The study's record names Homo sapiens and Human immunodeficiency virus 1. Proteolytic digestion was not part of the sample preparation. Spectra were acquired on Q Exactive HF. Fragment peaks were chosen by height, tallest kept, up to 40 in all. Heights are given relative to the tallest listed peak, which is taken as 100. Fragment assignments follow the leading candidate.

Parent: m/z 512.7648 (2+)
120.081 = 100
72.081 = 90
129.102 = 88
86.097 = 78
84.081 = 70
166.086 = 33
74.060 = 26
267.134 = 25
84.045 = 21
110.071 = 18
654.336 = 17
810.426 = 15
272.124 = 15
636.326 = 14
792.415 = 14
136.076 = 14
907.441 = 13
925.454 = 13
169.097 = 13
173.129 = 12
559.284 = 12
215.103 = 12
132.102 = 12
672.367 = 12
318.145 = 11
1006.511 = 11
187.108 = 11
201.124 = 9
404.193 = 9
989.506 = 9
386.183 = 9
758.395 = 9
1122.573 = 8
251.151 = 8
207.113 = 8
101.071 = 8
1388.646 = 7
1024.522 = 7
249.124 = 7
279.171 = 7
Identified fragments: y(1) = 166.086, y(2) = 267.134, y(3) = 404.193, y(5) = 654.336, y(7) = 810.426, y(8) = 925.454, b(2) = 215.103, b(3) = 272.124, b(7) = 758.395, y(2)-H2O = 249.124, y(3)-H2O = 386.183, y(5)-H2O = 636.326, y(7)-H2O = 792.415, y(8)-H2O = 907.441, a(2) = 187.108, parent = 1024.522, int HL = 251.151, imm(V) = 72.081, imm(T) = 74.060, imm(L/I) = 86.097, imm(H) = 110.071, imm(F) = 120.081
First choice: VDGVHLHTF (0.99)
Modified residues: none
Precursor error: +1.2 ppm
Explained intensity: 62%
Bond coverage: 7 of 8
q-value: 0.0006
From protein: E3 ubiquitin-protein ligase TRIM4 (TRIM4, Q9C037)
Protein's organism: Homo sapiens
Measured neutral mass: 1023.515 Da